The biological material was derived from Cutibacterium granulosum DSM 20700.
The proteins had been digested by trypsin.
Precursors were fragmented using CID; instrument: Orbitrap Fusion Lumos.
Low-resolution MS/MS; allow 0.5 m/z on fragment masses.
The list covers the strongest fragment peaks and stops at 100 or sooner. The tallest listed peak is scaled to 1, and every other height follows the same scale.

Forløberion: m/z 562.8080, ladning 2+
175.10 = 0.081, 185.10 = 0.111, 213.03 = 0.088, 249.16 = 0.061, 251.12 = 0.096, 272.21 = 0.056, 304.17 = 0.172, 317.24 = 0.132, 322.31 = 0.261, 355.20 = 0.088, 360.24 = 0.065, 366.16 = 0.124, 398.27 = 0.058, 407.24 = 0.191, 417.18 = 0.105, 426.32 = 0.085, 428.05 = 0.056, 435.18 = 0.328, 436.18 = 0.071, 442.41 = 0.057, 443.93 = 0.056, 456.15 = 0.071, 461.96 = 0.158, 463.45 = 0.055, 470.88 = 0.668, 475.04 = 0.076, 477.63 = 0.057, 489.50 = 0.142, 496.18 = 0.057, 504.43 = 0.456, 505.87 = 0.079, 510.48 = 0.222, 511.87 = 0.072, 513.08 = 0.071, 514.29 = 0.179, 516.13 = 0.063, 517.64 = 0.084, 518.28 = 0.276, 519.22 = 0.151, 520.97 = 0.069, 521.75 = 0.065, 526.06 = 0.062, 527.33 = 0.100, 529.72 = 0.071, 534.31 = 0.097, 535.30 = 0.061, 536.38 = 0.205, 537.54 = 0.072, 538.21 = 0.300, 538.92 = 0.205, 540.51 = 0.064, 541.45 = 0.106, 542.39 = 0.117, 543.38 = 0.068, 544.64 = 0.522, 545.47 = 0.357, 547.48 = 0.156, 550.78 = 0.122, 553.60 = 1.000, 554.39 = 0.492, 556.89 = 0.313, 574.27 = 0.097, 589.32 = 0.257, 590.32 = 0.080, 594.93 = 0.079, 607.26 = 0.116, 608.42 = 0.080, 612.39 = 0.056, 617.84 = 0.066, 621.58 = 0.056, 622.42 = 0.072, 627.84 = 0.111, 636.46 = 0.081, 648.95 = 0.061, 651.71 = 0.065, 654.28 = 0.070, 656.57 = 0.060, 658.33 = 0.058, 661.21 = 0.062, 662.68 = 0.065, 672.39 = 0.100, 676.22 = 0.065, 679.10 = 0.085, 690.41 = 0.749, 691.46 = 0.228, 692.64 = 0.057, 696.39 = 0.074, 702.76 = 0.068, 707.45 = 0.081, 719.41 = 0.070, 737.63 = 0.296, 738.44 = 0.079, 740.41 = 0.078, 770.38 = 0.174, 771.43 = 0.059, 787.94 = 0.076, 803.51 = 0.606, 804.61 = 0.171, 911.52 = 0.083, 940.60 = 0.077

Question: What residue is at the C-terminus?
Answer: Arginine, symbol R.

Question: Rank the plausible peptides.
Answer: PSHLTATIER (confidence 99%)

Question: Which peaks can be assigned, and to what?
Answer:
175.10  y1
185.10  b2
304.17  y2 or b3-H2O
322.31  b3
407.24  a4
417.18  y3 or b4-H2O
435.18  b4
436.18  b4 isotope
470.88  y8++
514.29  y9++
518.28  y4
536.38  b5
537.54  b5 isotope
553.60  p-H2O++
589.32  y5
590.32  y5 isotope
607.26  b6
672.39  y6-H2O
690.41  y6
691.46  y6 isotope
803.51  y7
804.61  y7 isotope
940.60  y8

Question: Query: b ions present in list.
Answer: b2, b3, b4, b5 and b6.

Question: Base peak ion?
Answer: That's p-H2O++ at m/z 553.60, in other words the whole peptide after loss of water.